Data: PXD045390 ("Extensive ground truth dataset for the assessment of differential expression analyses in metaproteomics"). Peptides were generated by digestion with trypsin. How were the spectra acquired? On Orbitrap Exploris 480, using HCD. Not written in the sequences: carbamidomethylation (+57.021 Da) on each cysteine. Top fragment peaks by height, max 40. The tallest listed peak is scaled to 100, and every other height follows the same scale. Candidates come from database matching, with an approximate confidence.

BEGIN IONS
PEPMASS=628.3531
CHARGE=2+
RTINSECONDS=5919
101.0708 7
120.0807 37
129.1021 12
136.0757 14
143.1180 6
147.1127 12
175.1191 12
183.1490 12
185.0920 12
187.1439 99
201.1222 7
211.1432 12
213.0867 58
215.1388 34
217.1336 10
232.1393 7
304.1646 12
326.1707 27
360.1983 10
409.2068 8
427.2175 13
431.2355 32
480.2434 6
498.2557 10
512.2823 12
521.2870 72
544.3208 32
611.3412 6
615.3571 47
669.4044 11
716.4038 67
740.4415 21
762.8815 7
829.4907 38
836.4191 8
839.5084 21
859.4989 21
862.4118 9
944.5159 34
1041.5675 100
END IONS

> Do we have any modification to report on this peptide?
None.

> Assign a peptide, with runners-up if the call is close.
{"TLPDLTALAQGR": "firm, 99%"}

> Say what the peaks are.
175.1191	y1+
232.1393	y2+
360.1983	y3+
431.2355	y4+
544.3208	y5+
615.3571	y6+
716.4038	y7+
829.4907	y8+
944.5159	y9+
1041.5675	y10+
521.2870	y10++
215.1388	b2+
427.2175	b4+
512.2823	y10-H2O++
409.2068	b4-H2O+
187.1439	a2+
183.1490	LP-CO internal
185.0920	PD-CO internal
211.1432	LP internal
213.0867	PD internal
326.1707	LPD internal
498.2557	PDLTA internal
611.3412	PDLTAL internal
101.0708	Q immonium